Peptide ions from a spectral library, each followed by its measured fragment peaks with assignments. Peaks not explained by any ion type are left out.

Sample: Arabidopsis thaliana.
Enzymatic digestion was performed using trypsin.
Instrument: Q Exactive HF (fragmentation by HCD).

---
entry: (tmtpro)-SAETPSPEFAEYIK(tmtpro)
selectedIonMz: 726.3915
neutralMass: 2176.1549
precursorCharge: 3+
mz_values: [451.32, 693.37, 564.40, 877.46, 227.10, 592.32, 120.08, 374.17, 859.45, 199.11, 136.08, 1103.55, 675.36, 411.19, 856.51, 463.28, 219.11, 392.25, 849.46, 305.21, 927.54, 665.38, 191.12, 445.21, 574.25, 201.09, 185.09, 348.16, 167.08, 629.29, 157.10]
intensity_values: [100.00, 87.84, 56.30, 55.62, 54.20, 42.43, 41.24, 21.17, 19.07, 18.64, 17.85, 17.75, 15.82, 14.37, 13.34, 10.51, 10.48, 9.82, 9.39, 9.21, 8.36, 8.34, 7.53, 7.29, 7.22, 7.19, 7.15, 7.12, 5.82, 4.55, 4.32]
label: ["y1", "b4", "y2", "b6", "int PE", "b3", "imm F", "int PEF", "b6-H2O", "int TP", "imm Y", "b8", "b4-H2O", "int PSPE", "y4", "b2", "int FA", "b1", "a6", "tag ion", "y5", "a4", "int FA-CO", "int PEFA", "int PEFAE", "int AE", "int PS", "int EFA", "int PS-H2O", "int PSPEFA", "int PS-CO"]
Estimated probability: 99%

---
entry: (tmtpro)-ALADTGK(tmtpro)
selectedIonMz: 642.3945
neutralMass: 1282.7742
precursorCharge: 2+
mz_values: [376.25, 675.40, 609.39, 305.21, 489.34, 508.34, 795.45, 560.37, 724.42, 451.32, 348.26, 908.54, 776.45]
intensity_values: [100.00, 73.30, 68.94, 48.96, 47.87, 33.78, 32.01, 31.65, 30.75, 29.59, 27.72, 23.54, 16.18]
label: ["b1", "b4", "y3", "tag ion", "b2", "y2", "y5", "b3", "y4", "y1", "a1", "y6", "b5"]
Estimated probability: 99%

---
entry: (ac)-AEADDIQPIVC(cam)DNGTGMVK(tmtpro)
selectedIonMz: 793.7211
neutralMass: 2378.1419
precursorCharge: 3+
mz_values: [451.32, 243.10, 550.39, 431.14, 314.13, 102.06, 114.06, 738.45, 211.14, 183.15, 302.10, 544.19, 298.10, 429.16, 681.43, 316.11, 896.52, 310.21, 305.21, 585.27, 260.11, 276.06, 339.20, 286.14, 231.06, 375.13, 1010.56]
intensity_values: [100.00, 74.90, 56.88, 42.36, 39.01, 36.38, 34.59, 32.35, 28.39, 28.22, 23.80, 22.31, 16.70, 12.99, 12.33, 10.99, 10.40, 9.61, 7.87, 6.79, 6.26, 5.75, 5.66, 5.15, 5.03, 5.01, 4.84]
label: ["y1", "b2", "y2", "int EADD", "b3", "imm E", "b1", "y4", "int PI", "int PI-CO", "int ADD", "b5", "int EAD-H2O", "b4", "y3", "int EAD", "y6", "int PIV", "tag ion", "int PIVC(cam)D", "int VC(cam)", "int C(cam)D", "int IQP", "a3", "int DD", "int VC(cam)D", "y7"]
Estimated probability: 99%

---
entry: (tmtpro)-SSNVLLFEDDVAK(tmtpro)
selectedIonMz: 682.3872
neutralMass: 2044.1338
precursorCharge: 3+
mz_values: [120.08, 692.39, 451.32, 522.36, 805.47, 593.32, 245.08, 392.14, 305.21, 918.56, 102.06, 664.39, 277.12, 249.12, 621.42, 217.08]
intensity_values: [100.00, 45.73, 41.21, 39.18, 32.06, 29.39, 13.00, 12.38, 11.31, 10.46, 9.72, 9.21, 8.13, 8.11, 5.96, 5.08]
label: ["imm F", "b4", "y1", "y2", "b5", "b3", "int ED", "int FED", "tag ion", "b6", "imm E", "a4", "int FE", "int FE-CO", "y3", "int ED-CO"]
Estimated probability: 99%